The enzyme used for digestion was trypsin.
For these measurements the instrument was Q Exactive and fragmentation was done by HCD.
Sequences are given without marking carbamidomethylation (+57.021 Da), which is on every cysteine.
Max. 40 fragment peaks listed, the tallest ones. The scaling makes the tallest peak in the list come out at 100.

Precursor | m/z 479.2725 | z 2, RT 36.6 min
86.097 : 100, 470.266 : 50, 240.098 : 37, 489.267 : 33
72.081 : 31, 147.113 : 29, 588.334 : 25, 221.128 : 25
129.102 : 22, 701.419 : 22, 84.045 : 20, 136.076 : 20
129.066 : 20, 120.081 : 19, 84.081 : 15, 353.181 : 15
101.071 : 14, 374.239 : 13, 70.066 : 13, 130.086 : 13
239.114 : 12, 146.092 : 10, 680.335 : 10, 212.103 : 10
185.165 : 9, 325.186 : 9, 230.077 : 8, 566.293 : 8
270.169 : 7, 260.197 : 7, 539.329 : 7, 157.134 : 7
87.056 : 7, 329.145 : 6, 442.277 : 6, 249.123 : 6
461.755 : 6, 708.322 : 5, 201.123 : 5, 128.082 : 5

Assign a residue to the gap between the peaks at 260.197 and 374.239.
The match is asparagine (N): gap 114.042, residue mass 114.043.

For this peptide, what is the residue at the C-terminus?
Lysine (K)

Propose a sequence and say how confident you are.
QQLVDNLK
Est. probability: 0.99

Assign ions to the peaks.
147.113 is y1+, 260.197 is y2+, 374.239 is y3+, 489.267 is y4+, 588.334 is y5+, 701.419 is y6+, 129.102 is y1-H2O+, 130.086 is y1-NH3+, 239.114 is b2-H2O+, 240.098 is b2-NH3+, 353.181 is b3-NH3+, 566.293 is b5-H2O+, 680.335 is b6-H2O+, 101.071 is a1+, 470.266 is precursor-H2O++, 230.077 is internal-DN, 329.145 is internal-VDN, 72.081 is imm V, 84.045 is imm Q-NH3, 84.081 is imm K-NH3, 86.097 is imm L/I, 87.056 is imm N

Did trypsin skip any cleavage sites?
No site was missed.